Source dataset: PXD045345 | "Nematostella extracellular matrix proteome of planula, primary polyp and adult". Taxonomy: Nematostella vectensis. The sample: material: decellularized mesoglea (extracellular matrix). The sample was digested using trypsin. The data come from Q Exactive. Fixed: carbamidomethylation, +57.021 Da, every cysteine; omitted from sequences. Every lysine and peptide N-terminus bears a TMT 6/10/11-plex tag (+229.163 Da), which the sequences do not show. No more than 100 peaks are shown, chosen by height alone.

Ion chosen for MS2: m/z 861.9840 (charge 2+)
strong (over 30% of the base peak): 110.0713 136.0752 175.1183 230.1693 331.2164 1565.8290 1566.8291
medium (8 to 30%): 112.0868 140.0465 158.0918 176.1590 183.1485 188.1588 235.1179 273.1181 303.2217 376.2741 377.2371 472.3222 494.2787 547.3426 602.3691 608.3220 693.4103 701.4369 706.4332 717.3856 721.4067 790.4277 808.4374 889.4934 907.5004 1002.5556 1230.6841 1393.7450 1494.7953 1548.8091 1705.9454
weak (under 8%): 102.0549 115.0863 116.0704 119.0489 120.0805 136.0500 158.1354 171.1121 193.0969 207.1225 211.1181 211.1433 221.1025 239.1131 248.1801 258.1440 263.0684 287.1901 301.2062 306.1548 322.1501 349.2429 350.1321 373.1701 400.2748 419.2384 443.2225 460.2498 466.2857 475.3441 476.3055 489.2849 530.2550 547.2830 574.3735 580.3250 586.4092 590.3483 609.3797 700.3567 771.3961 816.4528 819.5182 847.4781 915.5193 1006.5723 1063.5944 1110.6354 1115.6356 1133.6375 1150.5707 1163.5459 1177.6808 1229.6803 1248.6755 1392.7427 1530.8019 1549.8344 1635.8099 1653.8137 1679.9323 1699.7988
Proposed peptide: TYNISVVGLSGLDR, probability 99%
PTMs: only the fixed ones; Molecular formula: C73[13C]4H128N19[15N]O24; Monoisotopic mass: 1721.9515 Da; Precursor mass error: +1.1 ppm; Explained intensity: 47%; Backbone bonds with an ion: 11 of 13; Protein's organism: Nematostella vectensis; Neutral mass: 1721.953 Da
Labelled peaks: 175.1183: y1 | 460.2498: y4 | 547.2830: y5 | 717.3856: y7 | 816.4528: y8 | 915.5193: y9 | 1002.5556: y10 | 1115.6356: y11 | 1229.6803: y12 | 1392.7427: y13 | 331.2164: b1 | 494.2787: b2 | 608.3220: b3 | 721.4067: b4 | 808.4374: b5 | 907.5004: b6 | 1006.5723: b7 | 1063.5944: b8 | 158.0918: y1-NH3 | 273.1181: y2-NH3 | 443.2225: y4-NH3 | 530.2550: y5-NH3 | 700.3567: y7-NH3 | 790.4277: b5-H2O | 889.4934: b6-H2O | 303.2217: a1 | 466.2857: a2 | 580.3250: a3 | 693.4103: a4 | 258.1440: GLS internal | 373.1701: SGLD internal | 112.0868: imm. R-NH3 | 136.0752: imm. Y | 230.1693: whole tag